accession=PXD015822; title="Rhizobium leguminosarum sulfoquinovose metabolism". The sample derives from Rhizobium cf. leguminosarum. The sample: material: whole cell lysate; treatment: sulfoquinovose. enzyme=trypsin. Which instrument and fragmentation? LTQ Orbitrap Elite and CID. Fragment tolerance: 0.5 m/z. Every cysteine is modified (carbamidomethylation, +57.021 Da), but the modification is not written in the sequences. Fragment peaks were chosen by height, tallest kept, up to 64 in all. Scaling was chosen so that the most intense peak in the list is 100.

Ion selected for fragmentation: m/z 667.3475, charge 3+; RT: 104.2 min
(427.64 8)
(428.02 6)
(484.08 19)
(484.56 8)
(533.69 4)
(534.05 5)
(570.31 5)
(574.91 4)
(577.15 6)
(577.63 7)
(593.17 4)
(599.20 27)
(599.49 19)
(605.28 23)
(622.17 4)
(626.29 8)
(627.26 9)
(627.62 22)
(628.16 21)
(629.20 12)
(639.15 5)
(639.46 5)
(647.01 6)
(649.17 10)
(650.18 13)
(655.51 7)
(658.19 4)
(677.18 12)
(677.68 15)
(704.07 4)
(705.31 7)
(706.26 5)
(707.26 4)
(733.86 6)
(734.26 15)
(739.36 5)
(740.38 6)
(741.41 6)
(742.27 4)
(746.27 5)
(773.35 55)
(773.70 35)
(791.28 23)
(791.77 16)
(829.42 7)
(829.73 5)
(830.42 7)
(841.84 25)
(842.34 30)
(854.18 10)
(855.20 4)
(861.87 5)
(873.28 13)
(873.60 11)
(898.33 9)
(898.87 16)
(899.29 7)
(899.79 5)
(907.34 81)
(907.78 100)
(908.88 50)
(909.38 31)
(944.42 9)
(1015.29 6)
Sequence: SVMTDIVTSVLPHWTGTR
Match confidence: near certain
Also possible: none
Mods: none | Monoisotopic mass: 1999.0197 Da | Mass error: +0.5 ppm | Intensity explained: 25% | Backbone bonds with an ion: 6 of 17
Fragment annotation: 628.16 [y(11)++], 677.68 [y(12)++], 734.26 [y(13)++], 739.36 [y(6)-H2O], 740.38 [y(6)-NH3], 746.27 [b(7)], 791.28 [y(14)++], 829.42 [b(8)-H2O], 842.34 [y(15)++], 854.18 [b(16)-H2O++ or y(7)], 907.78 [y(16)++]